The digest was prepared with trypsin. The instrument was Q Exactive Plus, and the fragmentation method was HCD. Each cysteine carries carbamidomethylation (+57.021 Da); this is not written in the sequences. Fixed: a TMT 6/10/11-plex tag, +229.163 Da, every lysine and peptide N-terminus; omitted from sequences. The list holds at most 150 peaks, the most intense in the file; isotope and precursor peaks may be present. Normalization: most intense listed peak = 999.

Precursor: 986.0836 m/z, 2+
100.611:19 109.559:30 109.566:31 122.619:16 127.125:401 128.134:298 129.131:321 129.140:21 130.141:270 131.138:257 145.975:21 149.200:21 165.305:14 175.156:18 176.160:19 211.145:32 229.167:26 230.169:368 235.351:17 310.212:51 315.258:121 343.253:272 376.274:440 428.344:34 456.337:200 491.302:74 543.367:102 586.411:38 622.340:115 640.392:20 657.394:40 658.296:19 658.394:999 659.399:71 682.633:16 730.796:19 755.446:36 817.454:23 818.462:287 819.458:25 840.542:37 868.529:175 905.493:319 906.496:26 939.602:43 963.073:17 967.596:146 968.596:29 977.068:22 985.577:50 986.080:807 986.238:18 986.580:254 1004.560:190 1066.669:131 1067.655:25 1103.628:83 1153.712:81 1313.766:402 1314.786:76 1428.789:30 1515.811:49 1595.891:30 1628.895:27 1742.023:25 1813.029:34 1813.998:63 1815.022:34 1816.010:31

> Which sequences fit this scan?
LLSDPLVVSPVMDK, 99%

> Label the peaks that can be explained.
127.125 is reporter | 128.134 is reporter | 129.131 is reporter | 129.140 is reporter | 130.141 is reporter | 131.138 is reporter | 211.145 is int. PL | 230.169 is tag ion | 310.212 is int. PLV | 315.258 is a1 | 343.253 is b1 | 376.274 is y1 | 428.344 is a2 | 456.337 is b2 | 491.302 is y2 | 543.367 is b3 | 622.340 is y3 | 658.394 is b4 | 659.399 is b4 13C | 755.446 is b5 | 818.462 is y5 | 819.458 is y5 13C | 868.529 is b6 | 905.493 is y6 | 906.496 is y6 13C | 939.602 is a7 | 967.596 is b7 | 968.596 is b7 13C | 977.068 is prec-H2O++ | 986.080 is prec++ | 986.580 is prec++ 13C | 1004.560 is y7 | 1066.669 is b8 | 1103.628 is y8 | 1313.766 is y10 | 1428.789 is y11 | 1515.811 is y12 | 1595.891 is b13 | 1628.895 is y13

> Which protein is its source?
Glutathione hydrolase (GGT5, A0A8V1AD56), residues 280 to 293.

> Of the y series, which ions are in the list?
y1, y2, y3, y5, y6, y7, y8, y10, y11, y12 and y13.

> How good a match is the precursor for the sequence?
The deviation from the calculated m/z of 986.0837 is -0.1 ppm.

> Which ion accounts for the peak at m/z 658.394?
The m/z 658.394 peak is b4, meaning the first 4 residues (LLSD), charge 1+.